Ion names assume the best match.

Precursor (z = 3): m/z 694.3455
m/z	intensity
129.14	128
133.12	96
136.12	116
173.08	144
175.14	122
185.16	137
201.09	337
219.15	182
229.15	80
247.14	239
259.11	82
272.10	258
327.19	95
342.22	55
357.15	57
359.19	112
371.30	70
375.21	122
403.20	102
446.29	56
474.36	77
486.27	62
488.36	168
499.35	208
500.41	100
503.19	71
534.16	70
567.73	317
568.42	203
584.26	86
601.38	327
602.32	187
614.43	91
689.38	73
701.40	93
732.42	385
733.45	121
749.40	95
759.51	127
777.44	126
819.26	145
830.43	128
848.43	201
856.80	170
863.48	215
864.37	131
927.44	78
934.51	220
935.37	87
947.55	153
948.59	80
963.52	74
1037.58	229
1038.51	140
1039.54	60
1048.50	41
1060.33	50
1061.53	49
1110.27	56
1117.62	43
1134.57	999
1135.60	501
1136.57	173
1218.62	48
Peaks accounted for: y1 175.14, a2 219.15, b2 247.14, y3-NH3 342.22, y3 359.19, a4 375.21, b4 403.20, a5 446.29, y4 488.36, y10(2+) 567.73, y5 601.38, y6 732.42, y6 13C 733.45, a8 749.40, b8 777.44, b9-H2O 830.43, b9 848.43, y7 863.48, y7 13C 864.37, y8 934.51, y8 13C 935.37, b10 947.55, b10 13C 948.59, y9 1037.58, y9 13C 1038.51, y10-NH3 1117.62, y10 1134.57, y10 13C 1135.60, b13 1218.62
Hits:
* VFVGATDSAVPCAMMLELAR, confident, 99%
Precursor mass error: -0.4 ppm | Bond coverage: 13 of 19 | Protein: Glutaminyl-peptide cyclotransferase (Qpct, Q9CYK2) | Species: Mus musculus

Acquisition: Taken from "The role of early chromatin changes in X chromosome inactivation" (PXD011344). The material is from Mus musculus. The sample: strain: TX1072 female embryonic stem cell line or derived clone; material: embryonic stem cell nuclear extract; extract: anti-FLAG immunoprecipitation, on-bead digest. Proteins were digested with trypsin. Peptides were fragmented with HCD and the spectra were recorded on Orbitrap Fusion. The fragment scans are low resolution (about ±0.5 m/z).